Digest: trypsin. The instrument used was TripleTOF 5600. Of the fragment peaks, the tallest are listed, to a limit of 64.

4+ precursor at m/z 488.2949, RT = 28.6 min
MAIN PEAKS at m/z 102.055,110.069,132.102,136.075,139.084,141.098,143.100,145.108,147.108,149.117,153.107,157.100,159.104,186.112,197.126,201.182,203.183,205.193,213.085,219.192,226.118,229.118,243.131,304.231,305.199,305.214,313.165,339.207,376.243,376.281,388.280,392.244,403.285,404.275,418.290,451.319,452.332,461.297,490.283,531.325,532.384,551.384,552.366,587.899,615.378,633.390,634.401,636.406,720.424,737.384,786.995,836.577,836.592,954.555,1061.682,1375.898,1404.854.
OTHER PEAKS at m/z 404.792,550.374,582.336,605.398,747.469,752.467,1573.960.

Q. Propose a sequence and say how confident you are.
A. (itraq8)-VK(itraq8)PQLTEVSVEI
Confidence: firm

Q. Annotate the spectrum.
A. 836.577 (b2), 404.275 (b1), 132.102 (y1), 1404.854 (b7), 243.131 (y2-18), 1061.682 (b4), 102.055 (immonium E), 376.281 (a1), 786.995 (b9-18^2), 587.899 (b5^2), 1573.960 (b9-17), 752.467 (b8^2)

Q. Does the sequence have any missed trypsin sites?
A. Count: 0.